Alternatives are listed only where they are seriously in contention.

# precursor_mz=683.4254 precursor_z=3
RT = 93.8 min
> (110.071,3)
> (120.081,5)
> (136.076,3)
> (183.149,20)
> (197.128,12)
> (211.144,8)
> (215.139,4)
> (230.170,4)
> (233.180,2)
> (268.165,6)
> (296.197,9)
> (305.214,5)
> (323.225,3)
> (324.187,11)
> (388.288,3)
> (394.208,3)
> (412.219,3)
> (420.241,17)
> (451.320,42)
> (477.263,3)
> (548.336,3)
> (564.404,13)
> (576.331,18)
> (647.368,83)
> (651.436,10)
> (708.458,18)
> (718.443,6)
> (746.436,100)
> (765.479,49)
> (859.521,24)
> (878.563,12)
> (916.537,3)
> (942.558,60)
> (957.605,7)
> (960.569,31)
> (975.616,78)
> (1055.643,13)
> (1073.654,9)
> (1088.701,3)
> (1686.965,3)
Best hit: [+304.2071]-DGVAVITLPLGGSIK[+304.2071]
Estimated confidence: confident
Could also be: none in contention
Mods: a TMTpro tag on the N-terminus and a TMTpro tag on K15
Chemical formula: C81[13C]14H164N18[15N]4O26
Theoretical neutral mass: 2047.2538 Da
Precursor error: +0.3 ppm
Neutral mass: 2047.254 Da
Order not fixed by the main ion series: none
Assignments: [(183.149, "internal LP-CO"), (197.128, "internal IT-H2O"), (211.144, "internal LP"), (215.139, "internal IT"), (268.165, "internal PLG"), (305.214, "whole tag"), (412.219, "internal PLGGS"), (420.241, "b1"), (451.320, "y1"), (477.263, "b2"), (548.336, "a3"), (564.404, "y2"), (576.331, "b3"), (647.368, "b4"), (651.436, "y3"), (708.458, "y4"), (718.443, "a5"), (746.436, "b5"), (765.479, "y5"), (859.521, "b6"), (878.563, "y6"), (942.558, "b7-H2O"), (957.605, "y7-H2O"), (960.569, "b7"), (975.616, "y7"), (1055.643, "b8-H2O"), (1073.654, "b8"), (1088.701, "y8")]

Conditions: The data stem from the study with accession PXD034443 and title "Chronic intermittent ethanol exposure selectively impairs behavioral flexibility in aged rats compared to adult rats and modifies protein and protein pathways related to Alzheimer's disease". Organism of origin: Rattus norvegicus. Experimental condition: material: hippocampus; time: aged (70 weeks old at start); tmt mix: ethanol gavage and water gavage rats; fraction: 15. Digestion was done with trypsin. Instrument of acquisition: Q Exactive HF.